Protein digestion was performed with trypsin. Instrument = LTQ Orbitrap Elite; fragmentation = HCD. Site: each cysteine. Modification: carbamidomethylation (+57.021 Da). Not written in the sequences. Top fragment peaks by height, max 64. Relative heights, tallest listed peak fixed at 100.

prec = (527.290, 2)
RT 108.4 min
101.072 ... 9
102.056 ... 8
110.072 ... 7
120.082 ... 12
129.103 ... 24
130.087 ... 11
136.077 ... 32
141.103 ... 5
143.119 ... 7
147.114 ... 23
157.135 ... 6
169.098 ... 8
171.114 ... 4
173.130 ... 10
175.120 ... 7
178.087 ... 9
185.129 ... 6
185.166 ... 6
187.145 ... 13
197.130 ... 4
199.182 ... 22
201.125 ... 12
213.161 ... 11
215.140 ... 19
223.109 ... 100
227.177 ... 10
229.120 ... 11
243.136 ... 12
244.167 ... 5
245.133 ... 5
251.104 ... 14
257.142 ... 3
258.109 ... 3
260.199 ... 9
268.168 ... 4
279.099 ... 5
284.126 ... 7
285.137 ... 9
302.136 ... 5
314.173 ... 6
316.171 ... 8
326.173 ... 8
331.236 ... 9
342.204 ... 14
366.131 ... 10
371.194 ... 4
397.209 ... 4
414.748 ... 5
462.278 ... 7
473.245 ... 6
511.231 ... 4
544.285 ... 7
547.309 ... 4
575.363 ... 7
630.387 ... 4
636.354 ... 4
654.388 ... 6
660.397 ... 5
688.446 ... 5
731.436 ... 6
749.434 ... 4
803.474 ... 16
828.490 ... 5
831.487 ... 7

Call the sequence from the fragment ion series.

The precursor sits at m/z 527.290 with charge 2+, so the neutral mass is 1052.565 Da.

y series read C-terminus first; origin at water plus a proton (19.018):
y1 147.114: +128.096 = K
y2 260.199: +113.085 = L/I
y3 331.236: +71.037 = A
y4 462.278: +131.042 = M
y5 575.363: +113.085 = L/I
y6 688.446: +113.083 = L/I
y7 803.474: +115.028 = D
Last y -> MH+ (whole peptide): 250.10 = a gap that may be S + Y (this step gives no order)

With a proton (1.007) as the starting point, the b ladder from the N-terminus reads:
b2 251.104: +250.097 = a gap that may be S + Y (this step gives no order)
b3 366.131: +115.027 = D

These steps get as far as [250.097]DLLMALK, leaving the gaps open. Any L could be I.

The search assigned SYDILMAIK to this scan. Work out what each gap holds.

SY accounts for the 250.097 gap (calc. 250.095).
The whole peptide comes to 1052.558 Da, against 1052.565 measured.

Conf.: 0.99
Peaks accounted for: 129.103 [y1-H2O]; 130.087 [y1-NH3]; 136.077 [Imm-Y]; 147.114 [y1]; 223.109 [a2]; 251.104 [b2]; 260.199 [y2]; 316.171 [internal LMA]; 331.236 [y3]; 342.204 [internal DIL]; 366.131 [b3]; 462.278 [y4]; 473.245 [internal DILM]; 575.363 [y5]; 688.446 [y6]; 803.474 [y7]